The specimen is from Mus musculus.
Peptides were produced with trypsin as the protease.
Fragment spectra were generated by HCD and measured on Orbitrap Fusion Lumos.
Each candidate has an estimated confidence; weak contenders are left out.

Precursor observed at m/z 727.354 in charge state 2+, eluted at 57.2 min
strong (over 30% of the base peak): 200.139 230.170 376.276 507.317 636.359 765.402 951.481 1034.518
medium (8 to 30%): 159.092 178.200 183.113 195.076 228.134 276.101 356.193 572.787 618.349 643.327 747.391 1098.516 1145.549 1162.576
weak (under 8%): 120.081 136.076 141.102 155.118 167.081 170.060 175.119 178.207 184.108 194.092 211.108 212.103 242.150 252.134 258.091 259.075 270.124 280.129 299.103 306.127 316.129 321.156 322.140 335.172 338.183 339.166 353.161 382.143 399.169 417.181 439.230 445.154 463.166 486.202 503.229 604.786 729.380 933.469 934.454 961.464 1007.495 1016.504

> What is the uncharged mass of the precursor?
1452.693 Da, which is the difference m/z − 1.00728 multiplied by 2.

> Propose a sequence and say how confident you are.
{"NLQM[Oxidation]WEEMK[TMT6plex]": "very high, 99%"}

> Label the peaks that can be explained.
376.276 is y(1); 507.317 is y(2); 636.359 is y(3); 765.402 is y(4); 951.481 is y(5); 1098.516 is y(6); 228.134 is b(2); 356.193 is b(3); 503.229 is b(4); 618.349 is y(3)-H2O; 747.391 is y(4)-H2O; 933.469 is y(5)-H2O; 934.454 is y(5)-NH3; 1034.518 is y(6)-CH4SO; 1162.576 is y(7)-CH4SO; 604.786 is y(7)-H2O 2+; 211.108 is b(2)-NH3; 338.183 is b(3)-H2O; 339.166 is b(3)-NH3; 439.230 is b(4)-CH4SO; 486.202 is b(4)-NH3; 200.139 is a(2); 242.150 is int(LQ); 276.101 is int(QM[Oxidation]); 316.129 is int(WE); 445.154 is int(M[Oxidation]WE-H2O); 463.166 is int(M[Oxidation]WE); 159.092 is W immonium; 230.170 is tag ion

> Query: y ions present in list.
y1, y2, y3, y4, y5 and y6.